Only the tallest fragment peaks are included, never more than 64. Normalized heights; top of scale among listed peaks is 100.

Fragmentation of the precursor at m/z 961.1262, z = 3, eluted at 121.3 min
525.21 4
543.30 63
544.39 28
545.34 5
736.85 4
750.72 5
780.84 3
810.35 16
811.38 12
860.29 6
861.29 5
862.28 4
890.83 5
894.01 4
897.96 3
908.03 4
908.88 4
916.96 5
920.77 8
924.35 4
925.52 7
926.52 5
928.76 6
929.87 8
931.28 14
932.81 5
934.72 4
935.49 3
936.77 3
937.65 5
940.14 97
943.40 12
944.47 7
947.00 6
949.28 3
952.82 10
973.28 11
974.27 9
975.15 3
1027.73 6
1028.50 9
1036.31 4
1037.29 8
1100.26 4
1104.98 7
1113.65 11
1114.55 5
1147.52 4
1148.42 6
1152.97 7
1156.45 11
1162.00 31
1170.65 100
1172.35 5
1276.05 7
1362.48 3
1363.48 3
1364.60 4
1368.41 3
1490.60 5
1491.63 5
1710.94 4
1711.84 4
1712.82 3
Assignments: 543.30 y5 | 810.35 y8 +PGI | 924.35 y9 +N | 1162.00 y22++ | 860.29 b6 | 973.28 b7 +I | 1362.48 b10 +C(cam)DN | 1490.60 b12 +GA | 1036.31 b17++ | 1113.65 b19++ +PG | 525.21 y5-H2O | 544.39 y5 M+1 | 974.27 b7 M+1 | 1363.48 b10 M+1 | 1491.63 b12 M+1
Rank 1: (tmt)-WSGQTAIC(cam)DNGAGYC(cam)SNPGIPIGTR, very likely, 90%
PTMs: a TMT 6/10/11-plex tag on the N-terminus, carbamidomethylation on C8 and carbamidomethylation on C15 | Precursor error: +2.8 ppm | Matched intensity: 30% | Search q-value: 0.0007 | Protein match: Complement factor B (CFB, P00751) | Position in protein: 151-175 | Protein's organism: Homo sapiens | Observed mass: 2880.357 Da

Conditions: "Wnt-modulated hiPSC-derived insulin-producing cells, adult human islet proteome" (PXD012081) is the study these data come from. Taxonomy: Homo sapiens. Sample conditions: run type: fraction series; material: hiPSC-derived pancreatic endocrine cells and adult pancreatic islets (mixed in TMT pool); extract: basic pH reversed-phase peptide fraction. Enzymatic digestion was performed using trypsin. The instrument in this experiment was Orbitrap Fusion; ions were fragmented by CID. Fragment masses are of low resolution, good to about 0.5 m/z.